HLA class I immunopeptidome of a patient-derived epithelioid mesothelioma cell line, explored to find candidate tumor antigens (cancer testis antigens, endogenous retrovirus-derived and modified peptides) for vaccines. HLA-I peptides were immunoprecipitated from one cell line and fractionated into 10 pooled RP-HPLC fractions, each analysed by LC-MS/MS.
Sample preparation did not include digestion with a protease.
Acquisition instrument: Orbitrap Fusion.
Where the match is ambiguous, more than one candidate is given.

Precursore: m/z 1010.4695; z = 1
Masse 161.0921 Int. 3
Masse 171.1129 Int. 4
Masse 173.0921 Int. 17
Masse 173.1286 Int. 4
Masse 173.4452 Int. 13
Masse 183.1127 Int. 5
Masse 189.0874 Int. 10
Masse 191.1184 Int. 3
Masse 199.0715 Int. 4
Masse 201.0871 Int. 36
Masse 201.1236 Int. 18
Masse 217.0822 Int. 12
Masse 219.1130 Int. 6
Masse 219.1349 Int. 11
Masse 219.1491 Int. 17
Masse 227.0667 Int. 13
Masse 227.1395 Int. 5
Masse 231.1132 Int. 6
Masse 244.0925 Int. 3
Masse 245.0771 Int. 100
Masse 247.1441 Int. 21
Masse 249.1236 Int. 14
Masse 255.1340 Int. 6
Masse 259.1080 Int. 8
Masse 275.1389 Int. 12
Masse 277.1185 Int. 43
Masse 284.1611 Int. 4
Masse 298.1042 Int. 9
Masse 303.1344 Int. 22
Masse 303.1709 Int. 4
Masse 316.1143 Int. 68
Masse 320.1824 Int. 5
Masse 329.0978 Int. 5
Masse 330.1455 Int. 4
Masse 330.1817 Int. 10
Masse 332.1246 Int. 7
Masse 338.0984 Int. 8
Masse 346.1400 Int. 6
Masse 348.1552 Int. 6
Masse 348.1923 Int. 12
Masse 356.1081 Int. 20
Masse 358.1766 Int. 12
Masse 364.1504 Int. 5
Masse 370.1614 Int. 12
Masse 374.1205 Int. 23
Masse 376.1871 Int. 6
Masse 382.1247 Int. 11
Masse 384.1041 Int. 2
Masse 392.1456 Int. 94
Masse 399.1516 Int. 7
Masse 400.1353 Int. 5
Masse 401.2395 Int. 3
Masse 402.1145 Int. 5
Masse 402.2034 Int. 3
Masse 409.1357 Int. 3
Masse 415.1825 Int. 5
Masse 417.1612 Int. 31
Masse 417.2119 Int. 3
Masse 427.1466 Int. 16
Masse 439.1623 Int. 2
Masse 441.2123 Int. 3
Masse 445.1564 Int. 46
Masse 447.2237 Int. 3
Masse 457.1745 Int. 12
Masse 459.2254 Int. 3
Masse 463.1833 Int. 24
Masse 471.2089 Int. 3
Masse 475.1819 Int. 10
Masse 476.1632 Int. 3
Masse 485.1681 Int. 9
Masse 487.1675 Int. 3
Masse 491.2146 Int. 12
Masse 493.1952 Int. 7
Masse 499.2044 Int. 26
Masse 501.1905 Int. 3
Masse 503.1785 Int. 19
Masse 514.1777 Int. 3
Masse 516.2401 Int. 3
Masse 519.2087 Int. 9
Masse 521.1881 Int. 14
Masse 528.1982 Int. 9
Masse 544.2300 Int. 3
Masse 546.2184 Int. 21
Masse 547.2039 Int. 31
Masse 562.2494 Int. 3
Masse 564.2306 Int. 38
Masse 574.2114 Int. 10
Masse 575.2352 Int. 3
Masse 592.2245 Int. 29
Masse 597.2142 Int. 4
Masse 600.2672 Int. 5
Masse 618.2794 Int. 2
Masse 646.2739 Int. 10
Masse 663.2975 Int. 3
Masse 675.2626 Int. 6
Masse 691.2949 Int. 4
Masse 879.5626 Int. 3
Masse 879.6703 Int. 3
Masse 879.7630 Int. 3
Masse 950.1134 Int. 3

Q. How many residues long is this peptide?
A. Peptide length = 9 residues.

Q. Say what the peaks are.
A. 316.1143 b3, 445.1564 b4, 564.2306 a5, 201.0871 b2, 417.1612 a4, 592.2245 b5, 201.1236 y2-H2O, 173.0921 a2, 427.1466 b4-H2O, 219.1349 y2, 574.2114 b5-H2O, 320.1824 y3, 691.2949 b6, 401.2395 y4-H2O, 663.2975 a6

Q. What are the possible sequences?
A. AEDEFVTSI, firm

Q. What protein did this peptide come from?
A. (Lyso)-N-acylphosphatidylethanolamine lipase (ABHD4, Q8TB40), residues 120 to 128.